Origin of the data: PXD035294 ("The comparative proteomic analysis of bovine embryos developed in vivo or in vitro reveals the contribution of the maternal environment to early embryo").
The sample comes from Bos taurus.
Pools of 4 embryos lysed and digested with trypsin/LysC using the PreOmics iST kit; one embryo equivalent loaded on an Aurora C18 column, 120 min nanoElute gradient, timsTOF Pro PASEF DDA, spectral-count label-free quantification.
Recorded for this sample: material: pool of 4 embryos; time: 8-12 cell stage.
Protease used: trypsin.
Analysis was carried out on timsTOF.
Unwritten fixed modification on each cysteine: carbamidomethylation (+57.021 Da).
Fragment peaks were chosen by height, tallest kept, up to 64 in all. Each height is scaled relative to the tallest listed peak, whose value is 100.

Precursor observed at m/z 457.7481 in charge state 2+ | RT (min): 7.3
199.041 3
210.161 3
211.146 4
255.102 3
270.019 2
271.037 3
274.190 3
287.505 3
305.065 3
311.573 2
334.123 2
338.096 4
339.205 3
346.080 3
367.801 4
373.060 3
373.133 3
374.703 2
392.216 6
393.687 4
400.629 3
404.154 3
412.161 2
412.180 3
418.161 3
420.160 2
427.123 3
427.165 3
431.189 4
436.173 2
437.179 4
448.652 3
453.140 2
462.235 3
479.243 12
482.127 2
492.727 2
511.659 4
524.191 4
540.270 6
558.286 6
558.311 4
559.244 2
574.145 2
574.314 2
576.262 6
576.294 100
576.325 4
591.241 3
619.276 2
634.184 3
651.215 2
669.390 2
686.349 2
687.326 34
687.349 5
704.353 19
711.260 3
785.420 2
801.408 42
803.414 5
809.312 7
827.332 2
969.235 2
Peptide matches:
1. LPQPSGTSK | 0.99
PTMs: none
Monoisotopic mass: 913.4869 Da
Mass error: -5.7 ppm
Bond coverage: 5 of 8
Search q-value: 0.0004
Organism: Bos taurus
Neutral mass: 913.482 Da
Annotation:
b2	211.146
b3	339.205
y4	392.216
y5	479.243
y6-H2O	558.286
y6	576.294
y7-H2O	686.349
y7-NH3	687.326
y7	704.353
y8	801.408